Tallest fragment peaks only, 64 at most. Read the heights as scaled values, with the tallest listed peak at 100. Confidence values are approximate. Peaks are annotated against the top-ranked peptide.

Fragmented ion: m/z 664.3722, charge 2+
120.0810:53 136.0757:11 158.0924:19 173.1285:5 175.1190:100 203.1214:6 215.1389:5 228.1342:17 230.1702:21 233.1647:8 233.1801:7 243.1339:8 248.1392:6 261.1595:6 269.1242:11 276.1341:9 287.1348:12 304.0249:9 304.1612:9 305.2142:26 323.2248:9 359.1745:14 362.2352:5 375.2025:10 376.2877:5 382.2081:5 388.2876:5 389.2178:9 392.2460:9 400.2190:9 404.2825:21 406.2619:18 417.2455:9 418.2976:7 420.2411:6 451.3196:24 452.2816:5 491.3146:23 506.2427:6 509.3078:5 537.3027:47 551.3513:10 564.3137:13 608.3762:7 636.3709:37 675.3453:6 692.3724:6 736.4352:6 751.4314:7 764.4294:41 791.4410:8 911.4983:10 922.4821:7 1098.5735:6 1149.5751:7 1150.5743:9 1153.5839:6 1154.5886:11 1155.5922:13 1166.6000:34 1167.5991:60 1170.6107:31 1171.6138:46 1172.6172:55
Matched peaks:
mz,ion
120.08,immonium F
158.09,y1-17
175.12,y1
215.14,internal LE-28
228.13,internal VQ
233.16,internal FL-28
243.13,internal LE
248.14,internal QF-28
261.16,internal FL
276.13,internal QF
287.13,y2-17
304.16,y2
305.21,whole tag
359.17,internal MVQ
375.20,internal VQF
389.22,internal QFL
400.22,y3-17
406.26,b1
417.25,y3
506.24,internal MVQF
509.31,a2
537.30,b2
564.31,y4
608.38,a3
636.37,b3
675.35,y5-17
692.37,y5
736.44,a4
764.43,b4
791.44,y6
911.50,b5
922.48,y7
Suggested sequence: [TMTpro]-TMVQFLER
How sure: 99%
Mods: a TMTpro tag on the N-terminus
Theoretical neutral mass: 1326.7290 Da
Explained intensity: 53%
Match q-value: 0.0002
Organism: Rattus norvegicus
Measured neutral mass: 1326.730 Da
Order taken from the database: none

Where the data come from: Species: Rattus norvegicus. Sample details: strain: Wistar (RjHan:WI), male; material: liver; fraction: 2. Proteins were proteolysed with trypsin. Spectra from Q Exactive HF, fragmentation method HCD.